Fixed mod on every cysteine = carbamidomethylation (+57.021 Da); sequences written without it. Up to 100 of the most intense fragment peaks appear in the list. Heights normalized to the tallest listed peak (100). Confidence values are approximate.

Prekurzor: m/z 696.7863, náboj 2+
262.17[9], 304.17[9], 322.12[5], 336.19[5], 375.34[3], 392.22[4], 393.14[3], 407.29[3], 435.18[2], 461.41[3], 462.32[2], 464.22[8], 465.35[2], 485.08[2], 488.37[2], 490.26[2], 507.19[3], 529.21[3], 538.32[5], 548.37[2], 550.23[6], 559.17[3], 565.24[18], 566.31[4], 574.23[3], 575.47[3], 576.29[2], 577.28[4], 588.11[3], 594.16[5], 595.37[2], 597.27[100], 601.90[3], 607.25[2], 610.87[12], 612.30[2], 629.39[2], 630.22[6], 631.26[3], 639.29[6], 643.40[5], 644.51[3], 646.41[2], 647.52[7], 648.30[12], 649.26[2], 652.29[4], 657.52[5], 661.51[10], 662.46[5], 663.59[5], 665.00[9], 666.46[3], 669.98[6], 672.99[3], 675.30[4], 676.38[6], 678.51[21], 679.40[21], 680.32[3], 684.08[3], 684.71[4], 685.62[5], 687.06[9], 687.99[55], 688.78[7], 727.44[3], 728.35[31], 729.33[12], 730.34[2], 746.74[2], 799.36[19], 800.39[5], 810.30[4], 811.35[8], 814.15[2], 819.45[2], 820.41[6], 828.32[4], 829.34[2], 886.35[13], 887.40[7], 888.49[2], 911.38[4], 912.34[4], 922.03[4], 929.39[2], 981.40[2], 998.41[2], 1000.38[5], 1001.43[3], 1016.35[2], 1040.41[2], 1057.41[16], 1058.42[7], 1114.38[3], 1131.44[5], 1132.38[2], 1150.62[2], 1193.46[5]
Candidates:
  DGYGNSAYTSDSR (prob. 0.99)
Mods: none
Elemental formula: C56H81N17O25
Theoretical neutral mass: 1391.5590 Da
Precursor mass error: -0.6 ppm
Matched intensity: 45%
Bond coverage: 10 of 12
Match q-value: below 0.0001
Observed mass: 1391.558 Da
Residues the ladder does not order: D1-G2, S12-R13
Peaks accounted for: 262.17 (y(2)); 336.19 (b(3)); 393.14 (b(4)); 464.22 (y(4)); 465.35 (y(4) 13C); 507.19 (b(5)); 565.24 (y(5)); 566.31 (y(5) 13C); 577.28 (b(6)-NH3); 594.16 (b(6)); 610.87 (y(11)²⁺); 648.30 (b(7)-NH3); 649.26 (b(7)-NH3 13C); 687.99 (parent-H2O²⁺); 728.35 (y(6)); 729.33 (y(6) 13C); 799.36 (y(7)); 800.39 (y(7) 13C); 810.30 (b(8)-H2O); 811.35 (b(8)-NH3); 828.32 (b(8)); 829.34 (b(8) 13C); 886.35 (y(8)); 887.40 (y(8) 13C); 911.38 (b(9)-H2O); 912.34 (b(9)-NH3); 929.39 (b(9)); 998.41 (b(10)-H2O); 1000.38 (y(9)); 1001.43 (y(9) 13C); 1016.35 (b(10)); 1040.41 (y(10)-NH3); 1057.41 (y(10)); 1058.42 (y(10) 13C); 1114.38 (b(11)-NH3); 1131.44 (b(11)); 1132.38 (b(11) 13C)

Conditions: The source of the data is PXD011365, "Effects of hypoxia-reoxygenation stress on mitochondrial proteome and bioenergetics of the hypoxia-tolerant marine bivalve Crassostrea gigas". This sample is of Magallana gigas origin. Sample conditions: material: gill mitochondria; extract: phosphoprotein-enriched mitochondrial proteins. Protease: trypsin. The fragment scans are low resolution (about ±0.5 m/z).